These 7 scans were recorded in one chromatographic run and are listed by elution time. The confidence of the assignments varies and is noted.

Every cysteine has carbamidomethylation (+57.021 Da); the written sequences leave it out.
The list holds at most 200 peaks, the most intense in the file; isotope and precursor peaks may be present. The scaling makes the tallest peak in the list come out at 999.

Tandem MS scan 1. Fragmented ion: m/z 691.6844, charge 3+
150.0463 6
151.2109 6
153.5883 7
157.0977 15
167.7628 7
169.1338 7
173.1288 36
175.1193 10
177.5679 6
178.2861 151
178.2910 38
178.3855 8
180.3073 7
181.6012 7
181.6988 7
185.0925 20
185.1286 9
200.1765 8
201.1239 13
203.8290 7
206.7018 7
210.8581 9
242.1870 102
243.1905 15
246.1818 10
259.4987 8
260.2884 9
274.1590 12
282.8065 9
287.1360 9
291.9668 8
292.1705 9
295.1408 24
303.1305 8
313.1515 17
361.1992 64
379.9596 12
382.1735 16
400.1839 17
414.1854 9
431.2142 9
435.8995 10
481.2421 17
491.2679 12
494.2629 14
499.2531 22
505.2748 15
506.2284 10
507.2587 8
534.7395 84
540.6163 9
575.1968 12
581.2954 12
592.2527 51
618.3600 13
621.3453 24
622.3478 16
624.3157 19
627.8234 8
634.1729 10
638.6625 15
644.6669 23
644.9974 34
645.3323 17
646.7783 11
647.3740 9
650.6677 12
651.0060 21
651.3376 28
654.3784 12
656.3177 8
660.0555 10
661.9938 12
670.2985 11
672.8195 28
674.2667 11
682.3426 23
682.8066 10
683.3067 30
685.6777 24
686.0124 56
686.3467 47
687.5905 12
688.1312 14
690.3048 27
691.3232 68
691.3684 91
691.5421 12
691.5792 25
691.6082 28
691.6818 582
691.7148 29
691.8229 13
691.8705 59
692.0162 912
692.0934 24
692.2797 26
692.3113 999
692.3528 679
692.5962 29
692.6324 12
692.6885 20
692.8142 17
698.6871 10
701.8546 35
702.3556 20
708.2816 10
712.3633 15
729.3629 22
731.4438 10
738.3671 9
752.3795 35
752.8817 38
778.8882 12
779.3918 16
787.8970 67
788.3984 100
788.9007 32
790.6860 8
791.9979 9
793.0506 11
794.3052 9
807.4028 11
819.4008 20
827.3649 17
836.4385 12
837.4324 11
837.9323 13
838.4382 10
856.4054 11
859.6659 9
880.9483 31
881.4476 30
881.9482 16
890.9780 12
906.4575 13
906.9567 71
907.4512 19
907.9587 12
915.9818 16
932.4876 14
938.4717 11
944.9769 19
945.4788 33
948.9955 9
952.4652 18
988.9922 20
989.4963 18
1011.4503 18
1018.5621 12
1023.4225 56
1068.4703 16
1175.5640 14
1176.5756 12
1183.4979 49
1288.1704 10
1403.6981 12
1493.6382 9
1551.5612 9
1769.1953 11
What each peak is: 494.2629 is y4, 581.2954 is y5, 682.3426 is y6, 819.4008 is y7, 932.4876 is y8, 1175.5640 is y10, 701.8546 is y13²⁺, 752.3795 is y14²⁺, 787.8970 is y15²⁺, 880.9483 is y17²⁺, 944.9769 is y18²⁺, 185.0925 is b2, 313.1515 is b3, 400.1839 is b4, 499.2531 is b5, 778.8882 is y15-H2O²⁺, 295.1408 is b3-H2O, 382.1735 is b4-H2O, 481.2421 is b5-H2O, 738.3671 is b15-NH3²⁺, 157.0977 is a2, 685.6777 is precursor-H2O³⁺, 686.0124 is precursor-NH3³⁺, 691.6818 is precursor³⁺, 303.1305 is internal SQS, 686.3467 is precursor-NH3³⁺+i, 702.3556 is y13²⁺+i, 752.8817 is y14²⁺+i, 779.3918 is y15-H2O²⁺+i, 788.3984 is y15²⁺+i, 788.9007 is y15²⁺+2i, 881.4476 is y17²⁺+i, 881.9482 is y17²⁺+2i, 945.4788 is y18²⁺+i, 1176.5756 is y10+i
Putative peptide: PSQSVATGAVNEIHTSPYSK
P(correct): 99%
Precursor mass error: +6.7 ppm
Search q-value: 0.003
Protein: Sulfite reductase [NADPH] flavoprotein alpha-component (cysJ, P38038)
Organism: Escherichia coli
Measured neutral mass: 2072.031 Da
Termini: one end was not made by the enzyme

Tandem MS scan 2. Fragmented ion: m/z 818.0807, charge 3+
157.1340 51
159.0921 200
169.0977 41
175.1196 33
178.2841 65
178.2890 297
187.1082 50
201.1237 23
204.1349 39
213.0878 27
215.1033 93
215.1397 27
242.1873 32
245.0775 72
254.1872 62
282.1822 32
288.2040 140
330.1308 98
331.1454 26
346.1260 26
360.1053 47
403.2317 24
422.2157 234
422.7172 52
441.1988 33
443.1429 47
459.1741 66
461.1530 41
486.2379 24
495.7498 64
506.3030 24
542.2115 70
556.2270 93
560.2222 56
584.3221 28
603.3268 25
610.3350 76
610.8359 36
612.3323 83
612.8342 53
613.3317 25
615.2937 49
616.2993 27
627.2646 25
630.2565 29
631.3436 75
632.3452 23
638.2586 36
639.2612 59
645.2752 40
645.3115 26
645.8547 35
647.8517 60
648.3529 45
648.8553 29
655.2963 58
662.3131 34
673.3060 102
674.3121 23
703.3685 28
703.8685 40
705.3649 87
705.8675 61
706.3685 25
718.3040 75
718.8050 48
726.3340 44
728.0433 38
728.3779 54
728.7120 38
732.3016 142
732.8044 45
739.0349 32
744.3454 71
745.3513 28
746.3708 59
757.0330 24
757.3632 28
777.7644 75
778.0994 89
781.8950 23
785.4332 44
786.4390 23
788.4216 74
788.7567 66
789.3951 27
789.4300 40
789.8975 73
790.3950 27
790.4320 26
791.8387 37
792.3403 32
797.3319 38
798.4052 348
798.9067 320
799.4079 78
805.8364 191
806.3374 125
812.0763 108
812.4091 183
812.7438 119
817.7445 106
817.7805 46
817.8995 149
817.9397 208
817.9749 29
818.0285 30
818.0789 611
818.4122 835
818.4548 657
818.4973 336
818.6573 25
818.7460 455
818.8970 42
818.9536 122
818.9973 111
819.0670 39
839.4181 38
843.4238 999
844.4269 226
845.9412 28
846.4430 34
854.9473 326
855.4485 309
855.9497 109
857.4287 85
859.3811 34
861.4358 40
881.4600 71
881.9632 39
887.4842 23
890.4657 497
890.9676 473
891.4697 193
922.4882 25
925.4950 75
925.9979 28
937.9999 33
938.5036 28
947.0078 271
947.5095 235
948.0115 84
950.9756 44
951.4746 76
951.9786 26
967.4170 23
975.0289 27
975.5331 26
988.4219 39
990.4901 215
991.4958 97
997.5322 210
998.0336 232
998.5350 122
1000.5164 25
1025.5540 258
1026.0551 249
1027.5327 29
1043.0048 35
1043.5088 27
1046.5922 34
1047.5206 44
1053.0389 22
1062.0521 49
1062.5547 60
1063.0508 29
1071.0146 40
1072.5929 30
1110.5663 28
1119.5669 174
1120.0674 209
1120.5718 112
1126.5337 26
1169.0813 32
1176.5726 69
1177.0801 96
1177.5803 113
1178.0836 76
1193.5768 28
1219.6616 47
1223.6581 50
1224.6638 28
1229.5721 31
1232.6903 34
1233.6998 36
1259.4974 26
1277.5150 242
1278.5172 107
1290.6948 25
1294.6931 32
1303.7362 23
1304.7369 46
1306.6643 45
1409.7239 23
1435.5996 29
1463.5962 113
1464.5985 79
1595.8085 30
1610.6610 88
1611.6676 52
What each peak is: 204.1349 is y2, 1027.5327 is y9, 1223.6581 is y11, 612.3323 is y11²⁺, 1294.6931 is y12, 647.8517 is y12²⁺, 1409.7239 is y13, 705.3649 is y13²⁺, 1595.8085 is y14, 798.4052 is y14²⁺, 854.9473 is y15²⁺, 947.0078 is y17²⁺, 997.5322 is y18²⁺, 1062.0521 is y19²⁺, 1119.5669 is y20²⁺, 215.1033 is b2, 330.1308 is b3, 459.1741 is b4, 560.2222 is b5, 673.3060 is b6, 744.3454 is b7, 857.4287 is b8, 1229.5721 is b11, 603.3268 is y11-H2O²⁺, 789.3951 is y14-H2O²⁺, 789.8975 is y14-NH3²⁺, 845.9412 is y15-H2O²⁺, 881.4600 is y16-H2O²⁺, 937.9999 is y17-H2O²⁺, 1053.0389 is y19-H2O²⁺, 1110.5663 is y20-H2O²⁺, 542.2115 is b5-H2O, 655.2963 is b6-H2O, 726.3340 is b7-H2O, 839.4181 is b8-H2O, 187.1082 is a2, 645.3115 is a6, 812.0763 is precursor-H2O³⁺, 812.4091 is precursor-NH3³⁺, 818.0789 is precursor³⁺, 169.0977 is internal AP, 215.1397 is internal TL, 245.0775 is internal DE, 282.1822 is internal PAL, 346.1260 is internal DET, 360.1053 is internal DDE, 461.1530 is internal DDET, 486.2379 is internal ALWD, 159.0921 is immonium W, 612.8342 is y11²⁺+i, 613.3317 is y11²⁺+2i, 648.3529 is y12²⁺+i, 648.8553 is y12²⁺+2i, 674.3121 is b6+i, 705.8675 is y13²⁺+i, 706.3685 is y13²⁺+2i, 745.3513 is b7+i, 790.3950 is y14-NH3²⁺+i, 798.9067 is y14²⁺+i, 799.4079 is y14²⁺+2i, 812.7438 is precursor-NH3³⁺+i, 818.4122 is precursor³⁺+i, 846.4430 is y15-H2O²⁺+i, 855.4485 is y15²⁺+i, 855.9497 is y15²⁺+2i, 881.9632 is y16-H2O²⁺+i, 938.5036 is y17-H2O²⁺+i, 947.5095 is y17²⁺+i, 948.0115 is y17²⁺+2i, 998.0336 is y18²⁺+i, 998.5350 is y18²⁺+2i, 1062.5547 is y19²⁺+i, 1063.0508 is y19²⁺+2i, 1120.0674 is y20²⁺+i, 1120.5718 is y20²⁺+2i, 1224.6638 is y11+i
Putative peptide: VDDETLALWDAPVHTPALNW(kyn)GK
P(correct): 25%
Measured neutral mass: 2451.220 Da

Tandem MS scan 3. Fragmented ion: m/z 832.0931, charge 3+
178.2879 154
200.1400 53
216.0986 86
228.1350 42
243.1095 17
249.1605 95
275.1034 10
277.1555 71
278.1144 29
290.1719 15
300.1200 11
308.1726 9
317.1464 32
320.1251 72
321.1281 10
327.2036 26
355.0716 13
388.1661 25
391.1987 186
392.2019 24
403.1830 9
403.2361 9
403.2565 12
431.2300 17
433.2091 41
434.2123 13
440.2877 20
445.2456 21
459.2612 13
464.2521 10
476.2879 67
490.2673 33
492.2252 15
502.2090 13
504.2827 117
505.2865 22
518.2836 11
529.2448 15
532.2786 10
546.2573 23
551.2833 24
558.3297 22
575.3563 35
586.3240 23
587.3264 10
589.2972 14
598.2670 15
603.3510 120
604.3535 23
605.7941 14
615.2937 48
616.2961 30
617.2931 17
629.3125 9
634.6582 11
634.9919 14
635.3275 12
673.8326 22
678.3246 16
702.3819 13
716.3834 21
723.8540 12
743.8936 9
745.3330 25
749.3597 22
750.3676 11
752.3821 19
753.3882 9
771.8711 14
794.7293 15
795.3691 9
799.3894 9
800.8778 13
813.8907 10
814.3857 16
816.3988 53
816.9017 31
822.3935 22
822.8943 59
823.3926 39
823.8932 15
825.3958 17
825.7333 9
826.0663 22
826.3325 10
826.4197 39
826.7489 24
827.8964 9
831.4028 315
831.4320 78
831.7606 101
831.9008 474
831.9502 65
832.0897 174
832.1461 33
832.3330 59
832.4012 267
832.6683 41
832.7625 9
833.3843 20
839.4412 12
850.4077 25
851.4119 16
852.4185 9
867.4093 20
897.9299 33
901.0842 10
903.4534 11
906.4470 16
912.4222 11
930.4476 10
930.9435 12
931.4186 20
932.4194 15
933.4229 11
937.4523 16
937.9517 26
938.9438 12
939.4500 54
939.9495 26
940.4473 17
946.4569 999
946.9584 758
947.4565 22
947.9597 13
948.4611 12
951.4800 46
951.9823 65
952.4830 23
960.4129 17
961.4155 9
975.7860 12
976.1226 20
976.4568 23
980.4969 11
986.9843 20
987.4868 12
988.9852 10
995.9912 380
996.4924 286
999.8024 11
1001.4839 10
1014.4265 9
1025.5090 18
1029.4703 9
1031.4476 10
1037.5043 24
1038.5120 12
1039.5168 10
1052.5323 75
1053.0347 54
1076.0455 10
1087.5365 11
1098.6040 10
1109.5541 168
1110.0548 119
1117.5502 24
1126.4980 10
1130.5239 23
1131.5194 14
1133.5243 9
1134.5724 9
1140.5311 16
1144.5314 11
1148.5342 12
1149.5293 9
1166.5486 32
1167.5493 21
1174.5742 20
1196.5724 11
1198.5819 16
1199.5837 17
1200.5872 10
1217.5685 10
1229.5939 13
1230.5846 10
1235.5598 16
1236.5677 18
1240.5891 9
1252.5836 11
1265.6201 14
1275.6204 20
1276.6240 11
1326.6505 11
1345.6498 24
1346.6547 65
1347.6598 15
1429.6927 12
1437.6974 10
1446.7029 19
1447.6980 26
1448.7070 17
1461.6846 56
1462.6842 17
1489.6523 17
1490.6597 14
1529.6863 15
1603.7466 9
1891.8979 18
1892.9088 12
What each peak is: 290.1719 is y2, 403.2565 is y3, 518.2836 is y4, 752.3821 is y6, 867.4093 is y7, 980.4969 is y8, 1117.5502 is y9, 1174.5742 is y10, 1275.6204 is y11, 1346.6547 is y12, 673.8326 is y12²⁺, 1461.6846 is y13, 816.3988 is y15²⁺, 897.9299 is y16²⁺, 1891.8979 is y17, 946.4569 is y17²⁺, 995.9912 is y18²⁺, 1052.5323 is y19²⁺, 1109.5541 is y20²⁺, 277.1555 is b2, 391.1987 is b3, 504.2827 is b4, 603.3510 is b5, 988.9852 is b18²⁺, 629.3125 is y11-H2O²⁺, 937.4523 is y17-H2O²⁺, 937.9517 is y17-NH3²⁺, 986.9843 is y18-H2O²⁺, 586.3240 is b5-NH3, 903.4534 is b8-NH3, 1037.5043 is b19-H2O²⁺, 249.1605 is a2, 476.2879 is a4, 575.3563 is a5, 826.4197 is precursor-NH3³⁺, 832.0897 is precursor³⁺, 200.1400 is internal NI-CO, 228.1350 is internal NI, 278.1144 is internal YN, 308.1726 is internal GHI, 327.2036 is internal NIV, 431.2300 is internal PYGI, 490.2673 is internal YNIV, 546.2573 is internal PYGID, 617.2931 is internal PYGIDA, 392.2019 is b3+i, 505.2865 is b4+i, 587.3264 is b5-NH3+i, 604.3535 is b5+i, 753.3882 is y6+i, 816.9017 is y15²⁺+i, 826.7489 is precursor-NH3³⁺+i, 946.9584 is y17²⁺+i, 947.4565 is y17²⁺+2i, 947.9597 is y17²⁺+3i, 987.4868 is y18-H2O²⁺+i, 996.4924 is y18²⁺+i, 1053.0347 is y19²⁺+i, 1110.0548 is y20²⁺+i, 1276.6240 is y11+i, 1347.6598 is y12+i, 1462.6842 is y13+i, 1892.9088 is y17+i
Putative peptide: LYNIVPYGIDATGHIDYADLE(me)K
P(correct): 90%
Precursor mass error: +5.9 ppm
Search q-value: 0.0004
Protein: Serine hydroxymethyltransferase (glyA, Q8XA55)
Organism: Escherichia coli
Measured neutral mass: 2493.257 Da

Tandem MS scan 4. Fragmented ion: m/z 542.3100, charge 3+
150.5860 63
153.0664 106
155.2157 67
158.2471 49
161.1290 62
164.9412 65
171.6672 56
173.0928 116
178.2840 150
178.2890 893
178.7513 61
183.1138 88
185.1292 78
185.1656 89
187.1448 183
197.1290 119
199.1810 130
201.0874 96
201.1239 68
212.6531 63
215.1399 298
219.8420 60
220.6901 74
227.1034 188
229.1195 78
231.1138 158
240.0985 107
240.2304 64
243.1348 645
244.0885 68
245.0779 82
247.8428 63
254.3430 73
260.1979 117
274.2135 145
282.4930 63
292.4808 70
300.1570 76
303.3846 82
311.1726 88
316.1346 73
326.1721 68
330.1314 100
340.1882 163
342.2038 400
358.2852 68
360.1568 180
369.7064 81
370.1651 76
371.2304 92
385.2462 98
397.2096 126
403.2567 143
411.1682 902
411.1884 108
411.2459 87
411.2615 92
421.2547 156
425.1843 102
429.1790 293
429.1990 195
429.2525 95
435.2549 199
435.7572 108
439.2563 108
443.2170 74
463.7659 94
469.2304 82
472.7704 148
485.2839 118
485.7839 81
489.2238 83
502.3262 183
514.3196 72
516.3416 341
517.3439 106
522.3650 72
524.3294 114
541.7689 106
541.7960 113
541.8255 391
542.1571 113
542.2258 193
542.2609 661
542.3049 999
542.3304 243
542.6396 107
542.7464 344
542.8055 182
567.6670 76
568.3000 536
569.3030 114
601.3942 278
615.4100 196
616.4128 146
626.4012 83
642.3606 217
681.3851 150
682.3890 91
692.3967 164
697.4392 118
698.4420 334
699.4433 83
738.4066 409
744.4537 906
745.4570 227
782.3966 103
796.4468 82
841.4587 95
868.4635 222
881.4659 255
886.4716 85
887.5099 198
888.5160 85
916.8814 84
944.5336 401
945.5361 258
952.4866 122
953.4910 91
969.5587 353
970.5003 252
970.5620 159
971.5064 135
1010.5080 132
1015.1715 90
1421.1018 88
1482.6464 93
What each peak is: 260.1979 is y2, 403.2567 is y3, 516.3416 is y4, 615.4100 is y5, 744.4537 is y6, 887.5099 is y7, 944.5336 is y8, 472.7704 is y8²⁺, 642.3606 is y11²⁺, 243.1348 is b2, 342.2038 is b3, 439.2563 is b4, 568.3000 is b5, 681.3851 is b6, 738.4066 is b7, 881.4659 is b8, 1010.5080 is b9, 385.2462 is y3-H2O, 435.2549 is y7-H2O²⁺, 463.7659 is y8-H2O²⁺, 215.1399 is a2, 411.2615 is a4, 542.3049 is precursor³⁺, 300.1570 is internal EIG, 326.1721 is internal EVP, 330.1314 is internal GE(me)E, 340.1882 is internal PEI, 397.2096 is internal PEIG, 429.1990 is internal GE(me)EV, 443.2170 is internal EIGE(me), 435.7572 is y7-H2O²⁺+i, 517.3439 is y4+i, 542.6396 is precursor³⁺+i, 569.3030 is b5+i, 616.4128 is y5+i, 682.3890 is b6+i, 745.4570 is y6+i, 888.5160 is y7+i, 945.5361 is y8+i
Putative peptide: IEVPEIGE(me)EVIE(me)IK
P(correct): 85%
Precursor mass error: +6.8 ppm
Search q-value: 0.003
Protein: Transcription termination/antitermination protein NusA (nusA, P0AFF8)
Organism: Escherichia coli
Measured neutral mass: 1623.908 Da

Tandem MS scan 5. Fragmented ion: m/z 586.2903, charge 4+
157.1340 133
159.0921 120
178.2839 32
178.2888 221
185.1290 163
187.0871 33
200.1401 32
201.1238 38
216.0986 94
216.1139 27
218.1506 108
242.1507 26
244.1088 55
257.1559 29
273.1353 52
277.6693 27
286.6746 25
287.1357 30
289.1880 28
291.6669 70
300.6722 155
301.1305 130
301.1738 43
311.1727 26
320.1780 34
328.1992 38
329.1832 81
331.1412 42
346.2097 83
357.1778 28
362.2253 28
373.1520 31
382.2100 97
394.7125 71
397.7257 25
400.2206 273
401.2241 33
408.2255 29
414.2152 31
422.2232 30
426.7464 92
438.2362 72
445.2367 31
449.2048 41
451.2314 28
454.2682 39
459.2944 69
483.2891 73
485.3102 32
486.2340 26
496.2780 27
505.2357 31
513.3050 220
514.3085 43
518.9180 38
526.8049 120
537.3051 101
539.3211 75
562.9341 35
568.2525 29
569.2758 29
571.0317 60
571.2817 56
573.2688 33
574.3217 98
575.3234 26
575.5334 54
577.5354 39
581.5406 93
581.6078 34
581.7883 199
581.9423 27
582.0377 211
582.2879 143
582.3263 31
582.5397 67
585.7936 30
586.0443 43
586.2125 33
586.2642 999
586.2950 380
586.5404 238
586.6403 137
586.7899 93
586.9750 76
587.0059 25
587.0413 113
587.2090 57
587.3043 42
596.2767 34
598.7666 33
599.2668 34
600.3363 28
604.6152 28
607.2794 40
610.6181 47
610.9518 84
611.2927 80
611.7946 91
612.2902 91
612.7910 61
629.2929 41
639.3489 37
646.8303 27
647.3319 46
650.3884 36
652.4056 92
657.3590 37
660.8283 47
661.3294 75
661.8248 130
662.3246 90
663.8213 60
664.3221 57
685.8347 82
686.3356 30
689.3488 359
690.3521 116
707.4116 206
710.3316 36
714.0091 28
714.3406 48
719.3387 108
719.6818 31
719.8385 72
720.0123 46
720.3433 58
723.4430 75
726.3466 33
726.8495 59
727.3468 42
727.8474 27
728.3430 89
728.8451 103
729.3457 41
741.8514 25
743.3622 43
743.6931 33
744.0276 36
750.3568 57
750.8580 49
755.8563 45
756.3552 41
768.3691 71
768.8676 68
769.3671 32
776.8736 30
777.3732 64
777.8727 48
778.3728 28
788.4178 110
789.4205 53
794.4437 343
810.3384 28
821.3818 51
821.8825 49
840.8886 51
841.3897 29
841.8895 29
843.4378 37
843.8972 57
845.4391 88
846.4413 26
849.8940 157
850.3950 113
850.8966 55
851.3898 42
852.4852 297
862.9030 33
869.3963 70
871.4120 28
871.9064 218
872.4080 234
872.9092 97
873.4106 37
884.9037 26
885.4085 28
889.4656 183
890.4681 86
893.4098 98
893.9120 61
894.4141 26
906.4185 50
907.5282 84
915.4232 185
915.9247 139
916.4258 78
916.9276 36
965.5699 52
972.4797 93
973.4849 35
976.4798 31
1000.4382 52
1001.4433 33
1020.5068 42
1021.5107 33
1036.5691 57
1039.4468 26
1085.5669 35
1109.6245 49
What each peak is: none made
Putative peptide: unknown
Measured neutral mass: 2341.132 Da

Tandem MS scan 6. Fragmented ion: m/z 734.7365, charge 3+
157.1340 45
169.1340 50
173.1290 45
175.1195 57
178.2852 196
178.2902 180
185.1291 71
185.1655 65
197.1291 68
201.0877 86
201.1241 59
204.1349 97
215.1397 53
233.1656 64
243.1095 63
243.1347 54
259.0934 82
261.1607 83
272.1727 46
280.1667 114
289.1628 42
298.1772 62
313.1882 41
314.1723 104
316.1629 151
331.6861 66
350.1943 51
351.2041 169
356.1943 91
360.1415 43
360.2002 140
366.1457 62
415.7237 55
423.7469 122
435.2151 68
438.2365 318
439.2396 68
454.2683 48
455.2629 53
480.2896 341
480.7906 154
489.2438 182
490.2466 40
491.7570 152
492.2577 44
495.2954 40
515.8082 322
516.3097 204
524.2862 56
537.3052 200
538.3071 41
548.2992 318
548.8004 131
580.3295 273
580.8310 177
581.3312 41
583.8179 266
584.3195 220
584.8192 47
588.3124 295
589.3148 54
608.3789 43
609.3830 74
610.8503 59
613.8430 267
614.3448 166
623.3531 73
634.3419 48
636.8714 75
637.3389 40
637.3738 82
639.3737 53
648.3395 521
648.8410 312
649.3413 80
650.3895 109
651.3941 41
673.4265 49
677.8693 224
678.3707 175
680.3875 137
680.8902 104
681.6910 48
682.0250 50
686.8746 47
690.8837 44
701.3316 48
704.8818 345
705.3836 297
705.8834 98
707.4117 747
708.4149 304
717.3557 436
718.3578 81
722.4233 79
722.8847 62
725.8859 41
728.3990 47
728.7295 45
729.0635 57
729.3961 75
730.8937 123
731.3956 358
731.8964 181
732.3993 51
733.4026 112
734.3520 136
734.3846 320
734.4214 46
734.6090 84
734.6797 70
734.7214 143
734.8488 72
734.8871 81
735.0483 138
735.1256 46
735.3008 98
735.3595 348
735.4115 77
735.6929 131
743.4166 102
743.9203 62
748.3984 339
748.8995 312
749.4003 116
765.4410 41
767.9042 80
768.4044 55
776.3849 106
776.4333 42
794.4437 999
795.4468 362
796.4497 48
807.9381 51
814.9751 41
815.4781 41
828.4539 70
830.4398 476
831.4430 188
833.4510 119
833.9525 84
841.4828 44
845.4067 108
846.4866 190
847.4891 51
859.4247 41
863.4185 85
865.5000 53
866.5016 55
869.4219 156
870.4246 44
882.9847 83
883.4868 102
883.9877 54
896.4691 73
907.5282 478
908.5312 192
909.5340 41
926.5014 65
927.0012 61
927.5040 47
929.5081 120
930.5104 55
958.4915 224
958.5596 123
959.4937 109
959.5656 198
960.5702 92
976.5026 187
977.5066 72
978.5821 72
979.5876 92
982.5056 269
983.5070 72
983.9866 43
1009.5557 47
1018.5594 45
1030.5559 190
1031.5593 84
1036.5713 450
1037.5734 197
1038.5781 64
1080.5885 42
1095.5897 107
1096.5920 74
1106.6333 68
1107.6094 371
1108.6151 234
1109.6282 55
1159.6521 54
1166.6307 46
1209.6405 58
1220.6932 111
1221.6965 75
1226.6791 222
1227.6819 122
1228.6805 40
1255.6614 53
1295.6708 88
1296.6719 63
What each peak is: 175.1195 is y1, 289.1628 is y2, 360.2002 is y3, 489.2438 is y4, 588.3124 is y5, 717.3557 is y6, 830.4398 is y7, 415.7237 is y7²⁺, 929.5081 is y8, 1030.5559 is y9, 1226.6791 is y11, 613.8430 is y11²⁺, 261.1607 is b2, 776.3849 is b7, 863.4185 is b8, 976.5026 is b9, 845.4067 is b8-H2O, 958.4915 is b9-H2O, 1255.6614 is b12-H2O, 233.1656 is a2, 280.1667 is internal SIP-H2O, 298.1772 is internal SIP, 360.1415 is internal TE(me)D, 639.3737 is internal PVTVIE, 490.2466 is y4+i, 589.3148 is y5+i, 614.3448 is y11²⁺+i, 718.3578 is y6+i, 831.4430 is y7+i, 930.5104 is y8+i, 959.4937 is b9-H2O+i, 977.5066 is b9+i, 1031.5593 is y9+i, 1227.6819 is y11+i, 1228.6805 is y11+2i
Putative peptide: IFTE(me)DGVSIPVTVIEVEANR
P(correct): 60%
Competing matches: IFTED(me)GVSIPVTVIEVEANR, 25%
Protein: Large ribosomal subunit protein uL3 (rplC, P60440)
Organism: Escherichia coli
Measured neutral mass: 2201.188 Da

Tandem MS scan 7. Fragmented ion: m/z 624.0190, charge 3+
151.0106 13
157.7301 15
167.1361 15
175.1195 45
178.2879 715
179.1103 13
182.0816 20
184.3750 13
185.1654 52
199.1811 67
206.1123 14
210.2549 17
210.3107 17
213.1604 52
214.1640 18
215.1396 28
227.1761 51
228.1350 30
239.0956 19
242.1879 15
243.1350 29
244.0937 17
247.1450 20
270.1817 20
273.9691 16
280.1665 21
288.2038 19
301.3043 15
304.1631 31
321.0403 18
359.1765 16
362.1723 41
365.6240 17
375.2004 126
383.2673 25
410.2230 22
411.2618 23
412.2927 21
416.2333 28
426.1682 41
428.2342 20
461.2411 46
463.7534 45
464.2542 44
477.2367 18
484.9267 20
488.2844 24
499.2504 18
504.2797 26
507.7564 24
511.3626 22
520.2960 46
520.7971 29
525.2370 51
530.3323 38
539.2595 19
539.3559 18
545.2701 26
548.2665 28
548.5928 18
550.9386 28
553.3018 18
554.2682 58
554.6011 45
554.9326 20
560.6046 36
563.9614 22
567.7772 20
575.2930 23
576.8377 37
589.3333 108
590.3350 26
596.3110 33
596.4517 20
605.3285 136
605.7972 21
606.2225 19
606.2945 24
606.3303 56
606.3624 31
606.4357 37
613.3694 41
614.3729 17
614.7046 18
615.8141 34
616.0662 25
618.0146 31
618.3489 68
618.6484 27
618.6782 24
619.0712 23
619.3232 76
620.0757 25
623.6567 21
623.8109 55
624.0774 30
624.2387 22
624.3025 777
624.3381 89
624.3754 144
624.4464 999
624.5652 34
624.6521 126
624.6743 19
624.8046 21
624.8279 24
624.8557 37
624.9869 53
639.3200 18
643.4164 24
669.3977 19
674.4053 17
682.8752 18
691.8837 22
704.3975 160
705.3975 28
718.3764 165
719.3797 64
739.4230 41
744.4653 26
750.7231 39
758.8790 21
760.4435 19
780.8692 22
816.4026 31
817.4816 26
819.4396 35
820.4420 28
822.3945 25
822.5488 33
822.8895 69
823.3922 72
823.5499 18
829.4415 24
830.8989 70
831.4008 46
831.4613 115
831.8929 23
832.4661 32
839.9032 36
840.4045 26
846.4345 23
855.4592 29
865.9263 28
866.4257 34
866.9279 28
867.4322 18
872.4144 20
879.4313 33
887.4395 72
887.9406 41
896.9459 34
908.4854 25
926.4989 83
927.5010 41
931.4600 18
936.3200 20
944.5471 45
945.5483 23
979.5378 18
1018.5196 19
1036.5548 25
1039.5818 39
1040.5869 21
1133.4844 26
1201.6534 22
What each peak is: 175.1195 is y1, 304.1631 is y2, 375.2004 is y3, 488.2844 is y4, 589.3333 is y5, 718.3764 is y6, 831.4613 is y7, 416.2333 is y7²⁺, 944.5471 is y8, 1201.6534 is y11, 829.4415 is y17²⁺, 553.3018 is y17³⁺, 213.1604 is b2, 270.1817 is b3, 669.3977 is b8, 855.4592 is b10, 926.4989 is b11, 1039.5818 is b12, 908.4854 is b11-H2O, 185.1654 is a2, 242.1879 is a3, 618.0146 is precursor-H2O³⁺, 228.1350 is internal GAV, 214.1640 is b2+i, 590.3350 is y5+i, 618.3489 is precursor-H2O³⁺+i, 618.6782 is precursor-H2O³⁺+2i, 719.3797 is y6+i, 832.4661 is y7+i, 927.5010 is b11+i, 945.5483 is y8+i, 1040.5869 is b12+i
Putative peptide: VLGATGAVGEALLETLAER
P(correct): 99%
Precursor mass error: +7.7 ppm
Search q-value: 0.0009
Protein: USG-1 protein (usg, P08390)
Organism: Escherichia coli
Measured neutral mass: 1869.035 Da
Termini: one end was not made by the enzyme

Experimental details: Material from Escherichia coli was analysed. Conditions of this sample: fraction: peptide SEC fraction 8. The digestion used trypsin. How were the spectra acquired? On Orbitrap Fusion Lumos, using HCD.